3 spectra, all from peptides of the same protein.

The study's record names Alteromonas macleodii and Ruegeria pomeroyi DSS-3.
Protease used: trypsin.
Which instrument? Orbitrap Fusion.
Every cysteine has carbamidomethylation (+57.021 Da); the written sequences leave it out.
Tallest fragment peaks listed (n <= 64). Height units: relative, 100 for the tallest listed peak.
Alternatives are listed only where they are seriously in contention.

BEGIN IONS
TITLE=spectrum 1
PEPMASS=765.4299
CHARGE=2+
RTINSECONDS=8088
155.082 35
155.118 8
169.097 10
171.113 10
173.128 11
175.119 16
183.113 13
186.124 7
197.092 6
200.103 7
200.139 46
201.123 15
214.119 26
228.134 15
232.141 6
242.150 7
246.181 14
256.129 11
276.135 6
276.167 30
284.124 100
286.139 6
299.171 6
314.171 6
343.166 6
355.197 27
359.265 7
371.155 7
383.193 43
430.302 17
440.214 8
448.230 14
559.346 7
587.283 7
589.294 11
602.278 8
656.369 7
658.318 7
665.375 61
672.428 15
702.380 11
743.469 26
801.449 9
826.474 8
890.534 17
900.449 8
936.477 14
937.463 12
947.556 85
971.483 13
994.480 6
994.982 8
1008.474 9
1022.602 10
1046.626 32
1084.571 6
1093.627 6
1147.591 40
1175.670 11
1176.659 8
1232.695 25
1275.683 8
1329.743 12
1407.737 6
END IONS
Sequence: LSPGEVGFALEALVK
Probability correct: 0.99
Peak labels: 173.128 [a2], 183.113 [b2-H2O], 201.123 [b2], 246.181 [y2], 276.135 [internal-GFA], 284.124 [internal-PGE], 286.139 [internal-GEV], 314.171 [internal-ALE], 355.197 [b4], 359.265 [y3], 371.155 [internal-SPGE], 383.193 [internal-PGEV], 430.302 [y4], 440.214 [internal-PGEVG], 559.346 [y5], 587.283 [internal-PGEVGF], 656.369 [y13-H2O++], 665.375 [y13++], 672.428 [y6], 743.469 [y7], 890.534 [y8], 947.556 [y9], 1046.626 [y10], 1175.670 [y11], 1232.695 [y12], 1329.743 [y13]

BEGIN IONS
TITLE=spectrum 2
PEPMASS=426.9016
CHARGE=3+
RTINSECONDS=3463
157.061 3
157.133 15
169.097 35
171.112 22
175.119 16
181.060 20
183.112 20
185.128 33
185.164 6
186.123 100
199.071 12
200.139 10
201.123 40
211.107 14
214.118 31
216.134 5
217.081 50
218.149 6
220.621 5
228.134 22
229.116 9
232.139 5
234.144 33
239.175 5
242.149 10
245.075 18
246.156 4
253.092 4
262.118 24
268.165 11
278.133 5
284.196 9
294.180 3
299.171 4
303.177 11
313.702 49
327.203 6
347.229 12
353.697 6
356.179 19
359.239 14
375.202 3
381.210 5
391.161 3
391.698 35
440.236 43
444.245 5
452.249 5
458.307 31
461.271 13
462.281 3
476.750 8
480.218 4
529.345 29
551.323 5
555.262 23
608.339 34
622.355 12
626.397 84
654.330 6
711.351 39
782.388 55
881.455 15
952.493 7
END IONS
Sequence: NVIAVAGVDHAGR
Probability correct: 0.99
Peak labels: 175.119 [y1], 186.123 [a2], 214.118 [b2], 220.621 [y4++], 228.134 [internal-VAG], 232.139 [y2], 242.149 [internal-AVA], 278.133 [y5++], 284.196 [internal-VIA], 299.171 [internal-AVAG], 303.177 [y3], 327.203 [b3], 356.179 [y7++], 381.210 [b4-NH3], 391.698 [y8++], 440.236 [y4], 476.750 [y10++], 551.323 [b6-NH3], 555.262 [y5], 608.339 [b7-NH3], 654.330 [y6], 711.351 [y7], 782.388 [y8], 881.455 [y9], 952.493 [y10]

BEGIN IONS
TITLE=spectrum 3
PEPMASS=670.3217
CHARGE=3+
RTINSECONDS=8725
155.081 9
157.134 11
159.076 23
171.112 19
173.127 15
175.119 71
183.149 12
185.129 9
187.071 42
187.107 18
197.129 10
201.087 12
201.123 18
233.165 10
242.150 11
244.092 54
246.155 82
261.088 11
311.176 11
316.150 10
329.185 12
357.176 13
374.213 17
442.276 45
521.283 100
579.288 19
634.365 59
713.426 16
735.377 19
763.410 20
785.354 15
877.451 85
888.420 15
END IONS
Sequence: GEGLDTVMETVNELFQAR
Probability correct: 0.90
Peak labels: 159.076 [a2], 171.112 [internal-GL], 173.127 [internal-TV-CO], 175.119 [y1], 187.071 [b2], 201.123 [internal-TV], 244.092 [b3], 246.155 [y2], 261.088 [internal-ME], 316.150 [internal-DTV], 357.176 [b4], 374.213 [y3], 521.283 [y4], 634.365 [y5], 763.410 [y6], 785.354 [b8-H2O], 877.451 [y7]

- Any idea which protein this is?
  Serine protease, subtilase family (SPOA0205, Q5LL24, Ruegeria pomeroyi).

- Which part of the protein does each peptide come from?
  NVIAVAGVDHAGR (310-322), GEGLDTVMETVNELFQAR (557-574), LSPGEVGFALEALVK (610-624).

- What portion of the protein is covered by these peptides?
  46 out of 921 residues (5%).